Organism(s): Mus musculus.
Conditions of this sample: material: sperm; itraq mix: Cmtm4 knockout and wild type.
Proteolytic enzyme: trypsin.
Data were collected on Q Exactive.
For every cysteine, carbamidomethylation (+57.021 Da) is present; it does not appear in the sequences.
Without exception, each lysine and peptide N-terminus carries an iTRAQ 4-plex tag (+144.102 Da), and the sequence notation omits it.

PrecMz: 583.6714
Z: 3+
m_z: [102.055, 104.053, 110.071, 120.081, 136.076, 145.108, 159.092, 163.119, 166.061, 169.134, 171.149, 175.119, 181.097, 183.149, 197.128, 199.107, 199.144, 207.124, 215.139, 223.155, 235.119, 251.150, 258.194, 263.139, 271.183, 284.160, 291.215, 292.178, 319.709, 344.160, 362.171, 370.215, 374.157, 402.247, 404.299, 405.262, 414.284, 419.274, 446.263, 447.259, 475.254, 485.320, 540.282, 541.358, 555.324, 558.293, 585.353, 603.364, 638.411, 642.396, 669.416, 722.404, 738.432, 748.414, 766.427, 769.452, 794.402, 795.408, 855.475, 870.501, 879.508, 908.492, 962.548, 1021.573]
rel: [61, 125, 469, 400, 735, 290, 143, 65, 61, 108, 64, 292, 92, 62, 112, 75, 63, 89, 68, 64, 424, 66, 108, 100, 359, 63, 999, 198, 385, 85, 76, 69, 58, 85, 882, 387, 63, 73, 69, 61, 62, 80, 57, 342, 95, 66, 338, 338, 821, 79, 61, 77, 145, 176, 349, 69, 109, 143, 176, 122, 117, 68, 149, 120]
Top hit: FLPTYLTMPHIK (confidence 99%)
Mods: only the fixed ones
Precursor mass error: -0.9 ppm
Matched intensity: 77%
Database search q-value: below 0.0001
Protein match: Plasma protease C1 inhibitor (Serping1, P97290)
Position in protein: 395-406
Taxon: Mus musculus
Residues whose order the peaks leave open: P3-T4
Fragment assignments: 104.053 = M immonium, 110.071 = H immonium, 120.081 = F immonium, 136.076 = Y immonium, 145.108 = tag ion, 181.097 = int PT-H2O, 197.128 = int LT-H2O, 199.107 = int PT, 207.124 = int PH-CO, 215.139 = int LT, 223.155 = int HI-CO, 235.119 = int PH, 251.150 = int HI, 271.183 = y3^2+, 291.215 = y1, 292.178 = b1, 319.709 = y4^2+, 344.160 = int PTY-H2O, 362.171 = int PTY, 404.299 = y2, 405.262 = b2, 475.254 = int LPTY, 541.358 = y3, 585.353 = b4-H2O, 603.364 = b4, 638.411 = y4, 738.432 = a5, 748.414 = b5-H2O, 766.427 = b5, 769.452 = y5, 870.501 = y6, 879.508 = b6, 962.548 = b7-H2O